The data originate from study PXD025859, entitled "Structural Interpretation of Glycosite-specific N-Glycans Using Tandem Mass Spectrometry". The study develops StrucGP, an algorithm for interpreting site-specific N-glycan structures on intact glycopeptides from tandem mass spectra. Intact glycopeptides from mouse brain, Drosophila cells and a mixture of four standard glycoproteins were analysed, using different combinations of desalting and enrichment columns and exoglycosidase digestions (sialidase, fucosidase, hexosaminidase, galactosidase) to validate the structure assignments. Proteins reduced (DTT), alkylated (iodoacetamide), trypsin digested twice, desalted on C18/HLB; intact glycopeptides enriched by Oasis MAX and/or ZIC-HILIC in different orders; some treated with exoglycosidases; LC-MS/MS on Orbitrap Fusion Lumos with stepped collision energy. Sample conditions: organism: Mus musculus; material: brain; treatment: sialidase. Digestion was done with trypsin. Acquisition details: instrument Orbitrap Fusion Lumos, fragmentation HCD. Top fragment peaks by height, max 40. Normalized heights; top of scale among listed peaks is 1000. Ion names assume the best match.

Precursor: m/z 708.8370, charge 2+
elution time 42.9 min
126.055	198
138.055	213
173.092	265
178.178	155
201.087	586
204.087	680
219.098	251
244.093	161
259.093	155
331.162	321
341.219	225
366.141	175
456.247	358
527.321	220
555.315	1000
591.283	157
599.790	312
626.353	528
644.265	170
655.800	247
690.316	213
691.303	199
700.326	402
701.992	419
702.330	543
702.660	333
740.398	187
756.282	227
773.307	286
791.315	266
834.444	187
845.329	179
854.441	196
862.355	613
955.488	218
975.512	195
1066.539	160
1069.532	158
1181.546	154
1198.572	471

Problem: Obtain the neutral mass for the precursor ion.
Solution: Subtract 1.00728 from the m/z and multiply the result by 2: 1415.659 Da.

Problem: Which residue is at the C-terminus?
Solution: That is alanine (A).

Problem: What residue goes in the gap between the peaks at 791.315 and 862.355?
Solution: The gap comes to 71.040. The residue that fits is alanine (A), residue mass 71.037.

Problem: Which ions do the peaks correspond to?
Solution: 219.098 (y2); 791.315 (y7); 862.355 (y8); 341.219 (b3); 456.247 (b4); 555.315 (b5); 626.353 (b6); 740.398 (b7); 854.441 (b8); 955.488 (b9); 1069.532 (b10); 1198.572 (b11); 201.087 (y2-H2O); 773.307 (y7-H2O); 845.329 (y8-NH3); 1181.546 (b11-NH3); 527.321 (a5); 700.326 (parent-NH3++); 244.093 (internal QD); 259.093 (internal EE)

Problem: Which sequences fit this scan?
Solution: LVQDVANNTNEEA
How sure: almost certain, 99%

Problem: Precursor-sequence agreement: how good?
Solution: Against the calculated m/z of 708.8337, the error is +4.7 ppm.

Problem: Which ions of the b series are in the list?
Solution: b3, b4, b5, b6, b7, b8, b9, b10 and b11.